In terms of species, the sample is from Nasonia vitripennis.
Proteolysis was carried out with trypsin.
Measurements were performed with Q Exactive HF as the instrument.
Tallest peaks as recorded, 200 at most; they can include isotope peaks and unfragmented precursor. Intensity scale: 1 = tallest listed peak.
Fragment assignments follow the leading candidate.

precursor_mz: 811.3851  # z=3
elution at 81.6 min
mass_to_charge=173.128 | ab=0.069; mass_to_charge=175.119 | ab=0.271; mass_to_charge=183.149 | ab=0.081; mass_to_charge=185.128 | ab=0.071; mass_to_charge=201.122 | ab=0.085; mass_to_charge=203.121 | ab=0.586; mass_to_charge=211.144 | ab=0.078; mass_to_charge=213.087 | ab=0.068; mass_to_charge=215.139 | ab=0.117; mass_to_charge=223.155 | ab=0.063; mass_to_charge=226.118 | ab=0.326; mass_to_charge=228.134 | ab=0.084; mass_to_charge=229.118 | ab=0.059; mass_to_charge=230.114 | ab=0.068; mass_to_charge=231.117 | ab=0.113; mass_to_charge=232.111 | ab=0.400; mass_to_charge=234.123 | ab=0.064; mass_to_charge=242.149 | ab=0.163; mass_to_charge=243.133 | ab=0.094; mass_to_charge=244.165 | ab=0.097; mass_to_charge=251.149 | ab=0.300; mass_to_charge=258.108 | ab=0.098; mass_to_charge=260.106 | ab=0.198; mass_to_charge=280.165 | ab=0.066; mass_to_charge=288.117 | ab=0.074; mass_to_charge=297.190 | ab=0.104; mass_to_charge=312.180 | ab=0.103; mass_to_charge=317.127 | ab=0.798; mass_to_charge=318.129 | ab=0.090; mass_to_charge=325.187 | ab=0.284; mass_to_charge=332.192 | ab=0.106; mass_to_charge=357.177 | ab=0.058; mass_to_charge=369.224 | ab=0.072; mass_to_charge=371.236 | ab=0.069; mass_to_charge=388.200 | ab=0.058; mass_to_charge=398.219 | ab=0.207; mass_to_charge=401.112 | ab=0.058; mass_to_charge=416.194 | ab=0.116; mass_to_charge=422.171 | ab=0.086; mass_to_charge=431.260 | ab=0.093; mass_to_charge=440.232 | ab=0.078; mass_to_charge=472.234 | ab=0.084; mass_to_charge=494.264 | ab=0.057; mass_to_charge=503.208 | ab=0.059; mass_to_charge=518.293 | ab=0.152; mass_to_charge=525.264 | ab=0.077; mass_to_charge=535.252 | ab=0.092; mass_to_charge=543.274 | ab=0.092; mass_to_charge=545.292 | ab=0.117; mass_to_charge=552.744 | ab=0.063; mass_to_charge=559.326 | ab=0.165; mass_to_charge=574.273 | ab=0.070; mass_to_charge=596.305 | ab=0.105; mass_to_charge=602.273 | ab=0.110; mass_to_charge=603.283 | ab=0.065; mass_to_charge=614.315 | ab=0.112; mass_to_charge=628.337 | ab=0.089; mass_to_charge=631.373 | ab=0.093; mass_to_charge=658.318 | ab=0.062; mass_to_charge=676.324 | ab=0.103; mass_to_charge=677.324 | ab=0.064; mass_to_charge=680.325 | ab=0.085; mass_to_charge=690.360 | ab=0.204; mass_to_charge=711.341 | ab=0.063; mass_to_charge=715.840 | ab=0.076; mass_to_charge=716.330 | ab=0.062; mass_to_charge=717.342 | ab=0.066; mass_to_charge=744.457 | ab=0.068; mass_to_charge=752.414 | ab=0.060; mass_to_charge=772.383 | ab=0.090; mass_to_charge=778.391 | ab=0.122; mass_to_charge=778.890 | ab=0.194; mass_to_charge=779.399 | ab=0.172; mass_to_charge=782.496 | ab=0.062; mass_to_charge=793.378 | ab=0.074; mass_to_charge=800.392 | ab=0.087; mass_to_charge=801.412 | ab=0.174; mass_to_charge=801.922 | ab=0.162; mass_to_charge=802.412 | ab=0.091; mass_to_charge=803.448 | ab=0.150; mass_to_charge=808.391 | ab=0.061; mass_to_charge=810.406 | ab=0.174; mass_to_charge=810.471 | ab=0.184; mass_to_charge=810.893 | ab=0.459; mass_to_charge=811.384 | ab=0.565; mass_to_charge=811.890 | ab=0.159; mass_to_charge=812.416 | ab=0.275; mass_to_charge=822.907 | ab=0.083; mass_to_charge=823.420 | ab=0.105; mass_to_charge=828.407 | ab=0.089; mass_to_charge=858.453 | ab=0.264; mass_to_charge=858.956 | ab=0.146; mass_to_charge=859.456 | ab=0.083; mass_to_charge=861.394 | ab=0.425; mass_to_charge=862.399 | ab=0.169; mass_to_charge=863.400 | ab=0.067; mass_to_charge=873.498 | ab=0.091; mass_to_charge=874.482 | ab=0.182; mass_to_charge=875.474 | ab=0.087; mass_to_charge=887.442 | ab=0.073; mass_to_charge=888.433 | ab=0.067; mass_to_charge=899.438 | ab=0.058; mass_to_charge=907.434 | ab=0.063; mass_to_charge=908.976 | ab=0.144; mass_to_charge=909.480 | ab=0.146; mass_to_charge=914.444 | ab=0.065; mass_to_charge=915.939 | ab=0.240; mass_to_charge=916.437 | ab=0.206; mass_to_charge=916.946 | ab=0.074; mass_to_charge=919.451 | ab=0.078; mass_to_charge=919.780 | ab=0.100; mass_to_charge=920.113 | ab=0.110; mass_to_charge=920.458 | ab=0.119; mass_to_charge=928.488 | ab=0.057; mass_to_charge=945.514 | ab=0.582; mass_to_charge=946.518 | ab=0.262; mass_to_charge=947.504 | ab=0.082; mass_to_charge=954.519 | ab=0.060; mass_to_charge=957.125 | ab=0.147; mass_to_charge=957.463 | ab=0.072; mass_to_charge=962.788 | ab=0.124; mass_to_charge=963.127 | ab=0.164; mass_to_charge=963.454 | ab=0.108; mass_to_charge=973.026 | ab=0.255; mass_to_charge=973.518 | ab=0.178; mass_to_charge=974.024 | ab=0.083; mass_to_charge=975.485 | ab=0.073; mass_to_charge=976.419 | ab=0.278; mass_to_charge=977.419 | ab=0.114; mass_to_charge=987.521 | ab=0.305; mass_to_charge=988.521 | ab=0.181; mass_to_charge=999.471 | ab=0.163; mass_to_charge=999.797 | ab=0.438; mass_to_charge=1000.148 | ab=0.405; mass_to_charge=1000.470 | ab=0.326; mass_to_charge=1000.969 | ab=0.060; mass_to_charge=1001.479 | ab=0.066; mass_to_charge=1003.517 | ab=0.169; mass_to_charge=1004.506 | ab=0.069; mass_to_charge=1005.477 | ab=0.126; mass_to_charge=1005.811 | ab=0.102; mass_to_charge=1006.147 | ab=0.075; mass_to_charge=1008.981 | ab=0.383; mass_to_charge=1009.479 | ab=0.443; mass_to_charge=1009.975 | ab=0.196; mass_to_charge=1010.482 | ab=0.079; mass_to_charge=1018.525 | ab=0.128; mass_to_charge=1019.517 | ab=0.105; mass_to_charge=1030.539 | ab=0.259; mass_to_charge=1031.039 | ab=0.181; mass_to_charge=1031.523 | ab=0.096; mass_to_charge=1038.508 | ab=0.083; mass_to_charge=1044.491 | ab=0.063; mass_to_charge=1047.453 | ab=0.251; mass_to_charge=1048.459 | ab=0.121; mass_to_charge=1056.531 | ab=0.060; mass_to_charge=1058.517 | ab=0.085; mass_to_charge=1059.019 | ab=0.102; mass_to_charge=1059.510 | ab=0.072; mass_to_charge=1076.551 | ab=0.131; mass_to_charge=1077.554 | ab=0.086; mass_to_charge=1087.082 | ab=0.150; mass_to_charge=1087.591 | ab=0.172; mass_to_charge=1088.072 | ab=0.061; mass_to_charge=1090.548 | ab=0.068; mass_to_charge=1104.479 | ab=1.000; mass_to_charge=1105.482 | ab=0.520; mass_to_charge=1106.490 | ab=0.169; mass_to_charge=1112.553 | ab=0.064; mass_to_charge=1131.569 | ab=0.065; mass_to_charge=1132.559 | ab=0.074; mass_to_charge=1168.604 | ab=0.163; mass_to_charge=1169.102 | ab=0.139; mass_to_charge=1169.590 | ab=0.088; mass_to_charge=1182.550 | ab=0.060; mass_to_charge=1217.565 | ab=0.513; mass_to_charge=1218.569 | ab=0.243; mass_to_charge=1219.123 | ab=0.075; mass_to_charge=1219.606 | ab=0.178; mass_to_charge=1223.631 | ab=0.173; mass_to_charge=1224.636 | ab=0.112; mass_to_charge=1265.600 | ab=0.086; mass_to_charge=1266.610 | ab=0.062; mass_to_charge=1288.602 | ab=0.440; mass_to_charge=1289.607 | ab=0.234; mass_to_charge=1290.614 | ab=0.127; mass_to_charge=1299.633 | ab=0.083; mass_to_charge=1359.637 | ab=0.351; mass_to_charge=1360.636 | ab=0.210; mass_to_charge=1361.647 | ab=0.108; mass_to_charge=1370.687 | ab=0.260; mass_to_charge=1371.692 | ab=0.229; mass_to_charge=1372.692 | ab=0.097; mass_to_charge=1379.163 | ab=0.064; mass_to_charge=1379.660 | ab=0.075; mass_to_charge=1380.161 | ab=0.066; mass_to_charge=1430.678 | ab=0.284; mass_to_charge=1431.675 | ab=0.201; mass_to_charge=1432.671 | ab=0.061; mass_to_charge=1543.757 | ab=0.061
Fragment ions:
175.119 → y1
242.149 → internal ALG
288.117 → internal GET
312.180 → y2
317.127 → b3
318.129 → b3 isotope
357.177 → internal LGAD
388.200 → a4
416.194 → b4
440.232 → y3
503.208 → internal C[Carbamidomethyl]VWG
552.744 → y10²⁺
602.273 → b5
680.325 → y13²⁺
715.840 → y14²⁺
717.342 → y5
772.383 → y15²⁺
811.384 → prec³⁺
822.907 → y16²⁺
861.394 → y7
862.399 → y7 isotope
863.400 → y7 2nd isotope
907.434 → y18-NH3²⁺
915.939 → y18²⁺
916.437 → y18²⁺ isotope
916.946 → y18²⁺ 2nd isotope
976.419 → y8
977.419 → y8 isotope
1000.470 → y19-NH3²⁺
1000.969 → y19-NH3²⁺ isotope
1001.479 → y19-NH3²⁺ 2nd isotope
1008.981 → y19²⁺
1009.479 → y19²⁺ isotope
1009.975 → y19²⁺ 2nd isotope
1010.482 → y19²⁺ 3rd isotope
1047.453 → y9
1048.459 → y9 isotope
1058.517 → y20²⁺
1059.019 → y20²⁺ isotope
1104.479 → y10
1105.482 → y10 isotope
1106.490 → y10 2nd isotope
1217.565 → y11
1218.569 → y11 isotope
1288.602 → y12
1289.607 → y12 isotope
1290.614 → y12 2nd isotope
1359.637 → y13
1360.636 → y13 isotope
1361.647 → y13 2nd isotope
1430.678 → y14
1431.675 → y14 isotope
1432.671 → y14 2nd isotope
1543.757 → y15
Sequence: GVC[Carbamidomethyl]VWGETLAAALGADGSNYQHR (high)
Modifications: carbamidomethylation on C3
Precursor error: -0.2 ppm
Explained intensity: 37%
Cleavages seen: 17 of 22
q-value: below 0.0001
Taxon: Nasonia vitripennis
Residues the ladder does not order: G1-C3, G6-E7, G17-S18, N19-Y20